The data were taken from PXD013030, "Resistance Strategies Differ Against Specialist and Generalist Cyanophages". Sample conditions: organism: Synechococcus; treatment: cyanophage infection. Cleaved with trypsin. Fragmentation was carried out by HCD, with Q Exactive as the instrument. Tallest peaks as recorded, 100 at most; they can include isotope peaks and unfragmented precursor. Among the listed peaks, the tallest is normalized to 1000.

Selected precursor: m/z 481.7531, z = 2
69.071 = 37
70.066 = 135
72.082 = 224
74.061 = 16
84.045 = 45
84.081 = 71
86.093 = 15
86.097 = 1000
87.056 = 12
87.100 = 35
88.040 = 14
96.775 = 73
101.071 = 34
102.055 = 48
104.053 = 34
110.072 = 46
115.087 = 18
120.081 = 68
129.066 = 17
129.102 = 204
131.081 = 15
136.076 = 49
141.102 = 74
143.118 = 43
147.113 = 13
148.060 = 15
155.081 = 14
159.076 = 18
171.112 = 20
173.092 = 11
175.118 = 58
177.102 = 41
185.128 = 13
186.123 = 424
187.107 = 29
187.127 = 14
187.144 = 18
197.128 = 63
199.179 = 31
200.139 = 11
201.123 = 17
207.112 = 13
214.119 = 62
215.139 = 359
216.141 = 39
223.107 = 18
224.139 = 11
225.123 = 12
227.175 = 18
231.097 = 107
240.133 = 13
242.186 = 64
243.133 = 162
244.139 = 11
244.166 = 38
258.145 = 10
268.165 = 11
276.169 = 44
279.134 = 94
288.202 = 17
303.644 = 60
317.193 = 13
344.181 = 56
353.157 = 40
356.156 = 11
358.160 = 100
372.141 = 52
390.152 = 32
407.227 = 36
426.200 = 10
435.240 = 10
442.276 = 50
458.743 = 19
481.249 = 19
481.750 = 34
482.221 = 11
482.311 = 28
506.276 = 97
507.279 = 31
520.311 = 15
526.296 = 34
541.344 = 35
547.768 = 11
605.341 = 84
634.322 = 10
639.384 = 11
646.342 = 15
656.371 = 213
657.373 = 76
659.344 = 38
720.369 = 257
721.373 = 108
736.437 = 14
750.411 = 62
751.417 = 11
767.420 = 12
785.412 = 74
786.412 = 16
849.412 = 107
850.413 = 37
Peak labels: [(175.118, "y1+ +R"), (288.202, "y2+ +L"), (435.240, "y3+ +M[Oxidation]"), (506.276, "y4+ +A"), (605.341, "y5+ +V"), (720.369, "y6+ +D"), (849.412, "y7+ +E"), (243.133, "b2+ +IE"), (358.160, "b3+ +D"), (442.276, "y4-CH4SO+"), (541.344, "y5-CH4SO+"), (656.371, "y6-CH4SO+"), (785.412, "y7-CH4SO+"), (225.123, "b2-H2O+"), (215.139, "a2+"), (481.750, "precursor++"), (143.118, "internal-VA-CO"), (171.112, "internal-VA"), (72.082, "Imm-V"), (84.045, "Imm-E-H2O"), (86.097, "Imm-L/I"), (88.040, "Imm-D"), (102.055, "Imm-E"), (104.053, "Imm-M"), (87.100, "Imm-L/I M+1"), (216.141, "a2+ M+1"), (244.139, "b2+ M+1"), (507.279, "y4+ M+1"), (657.373, "y6-CH4SO+ M+1"), (721.373, "y6+ M+1"), (786.412, "y7-CH4SO+ M+1"), (850.413, "y7+ M+1")]
Top candidate: IEDVAM[Oxidation]LR (prob. 0.99)
Formula: C40H71N11O14S | Calculated monoisotopic mass: 961.4903 Da | Precursor mass error: +1.4 ppm | Explained intensity: 56% | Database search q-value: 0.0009 | Residues whose order the peaks leave open: none